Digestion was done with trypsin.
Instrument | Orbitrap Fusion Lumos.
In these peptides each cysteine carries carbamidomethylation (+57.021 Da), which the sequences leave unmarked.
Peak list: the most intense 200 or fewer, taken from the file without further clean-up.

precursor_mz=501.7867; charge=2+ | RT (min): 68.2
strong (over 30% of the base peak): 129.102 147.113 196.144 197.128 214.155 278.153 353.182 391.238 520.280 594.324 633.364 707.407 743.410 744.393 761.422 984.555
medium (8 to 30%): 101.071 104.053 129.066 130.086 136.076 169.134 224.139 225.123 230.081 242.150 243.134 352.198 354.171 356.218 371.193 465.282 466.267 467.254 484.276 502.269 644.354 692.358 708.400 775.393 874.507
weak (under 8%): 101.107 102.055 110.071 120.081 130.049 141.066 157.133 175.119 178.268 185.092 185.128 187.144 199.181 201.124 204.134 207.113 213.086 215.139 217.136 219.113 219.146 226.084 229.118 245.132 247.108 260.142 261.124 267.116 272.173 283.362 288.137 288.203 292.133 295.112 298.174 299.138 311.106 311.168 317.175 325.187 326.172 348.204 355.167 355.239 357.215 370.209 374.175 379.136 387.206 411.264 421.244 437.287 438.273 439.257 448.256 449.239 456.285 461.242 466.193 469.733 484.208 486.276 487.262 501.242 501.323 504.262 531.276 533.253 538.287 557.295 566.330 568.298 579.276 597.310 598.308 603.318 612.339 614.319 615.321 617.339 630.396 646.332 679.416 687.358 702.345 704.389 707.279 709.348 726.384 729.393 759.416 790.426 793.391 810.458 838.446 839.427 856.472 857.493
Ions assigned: 147.113 (y1 +K), 278.153 (y2 +M), 391.238 (y3 +I), 520.280 (y4 +E), 633.364 (y5 +I), 761.422 (y6 +Q), 874.507 (y7 +I), 242.150 (b2 +QI), 370.209 (b3 +Q), 612.339 (b5 +IE), 129.102 (y1-H2O), 130.086 (y1-NH3), 260.142 (y2-H2O), 261.124 (y2-NH3), 502.269 (y4-H2O), 743.410 (y6-H2O), 744.393 (y6-NH3), 224.139 (b2-H2O), 225.123 (b2-NH3), 352.198 (b3-H2O), 353.182 (b3-NH3), 465.282 (b4-H2O), 466.267 (b4-NH3), 594.324 (b5-H2O), 707.407 (b6-H2O), 708.400 (b6-NH3), 838.446 (b7-H2O), 839.427 (b7-NH3), 101.071 (a1), 214.155 (a2), 215.139 (int. IE-CO), 217.136 (int. IM-CO), 243.134 (int. IE), 245.132 (int. IM), 356.218 (int. IEI), 371.193 (int. QIE), 374.175 (int. EIM), 484.276 (int. IQIE), 487.262 (int. IEIM), 101.107 (immonium K), 102.055 (immonium E), 104.053 (immonium M)
Best candidate: QIQIEIMK - 99%
Modifications: none
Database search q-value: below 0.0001
Precursor neutral mass: 1001.559 Da
Stretches of unproven order: none